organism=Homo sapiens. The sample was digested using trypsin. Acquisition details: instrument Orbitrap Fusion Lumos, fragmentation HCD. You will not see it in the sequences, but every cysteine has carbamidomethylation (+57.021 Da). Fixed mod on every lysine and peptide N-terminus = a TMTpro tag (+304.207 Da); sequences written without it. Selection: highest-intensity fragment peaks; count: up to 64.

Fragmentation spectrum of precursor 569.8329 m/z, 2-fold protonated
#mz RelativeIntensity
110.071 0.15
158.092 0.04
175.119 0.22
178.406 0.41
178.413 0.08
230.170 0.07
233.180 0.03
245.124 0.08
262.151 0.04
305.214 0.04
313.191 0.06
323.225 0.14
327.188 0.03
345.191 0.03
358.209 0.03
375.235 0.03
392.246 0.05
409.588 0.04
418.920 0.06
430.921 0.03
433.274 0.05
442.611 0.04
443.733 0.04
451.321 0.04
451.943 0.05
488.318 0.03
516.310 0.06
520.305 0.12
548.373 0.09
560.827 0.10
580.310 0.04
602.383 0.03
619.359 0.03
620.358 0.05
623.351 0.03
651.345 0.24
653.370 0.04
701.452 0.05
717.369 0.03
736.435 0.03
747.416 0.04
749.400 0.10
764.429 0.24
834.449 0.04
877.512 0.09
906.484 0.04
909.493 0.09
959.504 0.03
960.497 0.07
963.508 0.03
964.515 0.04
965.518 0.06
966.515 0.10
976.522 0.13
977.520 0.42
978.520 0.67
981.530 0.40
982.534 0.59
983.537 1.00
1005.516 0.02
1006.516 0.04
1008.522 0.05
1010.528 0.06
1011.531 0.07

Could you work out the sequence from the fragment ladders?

For the precursor at m/z 569.8329 in charge state 2+, the neutral mass is 1137.651 Da.

Reading from the C-terminal end, the y series starts at water plus a proton (19.018):
y1 175.119: +156.101 = R
y2 262.151: +87.032 = S
y3 375.235: +113.084 = L/I
y4 488.318: +113.083 = L/I
y5 619.359: +131.041 = M
y6 747.416: +128.057 = Q
From the last y ion up to MH+: 391.24 = S with the terminal +304.21

Series: b; read from: N-terminus; start: a proton (1.007):
b1 392.246: +391.239 = S with the terminal +304.21
b2 520.305: +128.059 = Q
b3 651.345: +131.040 = M
b4 764.429: +113.084 = L/I
b5 877.512: +113.083 = L/I
MH+ less water exceeds the last b ion by 243.14, corresponding to tentatively R + S, order unknown

SQMLLSR matches; calculated mass 1137.650 Da. Note that the steps do not separate L from I.

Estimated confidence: near certain
Identified fragments:
175.119  y1
262.151  y2
375.235  y3
488.318  y4
619.359  y5
747.416  y6
392.246  b1
520.305  b2
651.345  b3
764.429  b4
877.512  b5
158.092  y1-NH3
245.124  y2-NH3
358.209  y3-NH3
623.351  a3
736.435  a4
560.827  parent-H2O++
305.214  whole tag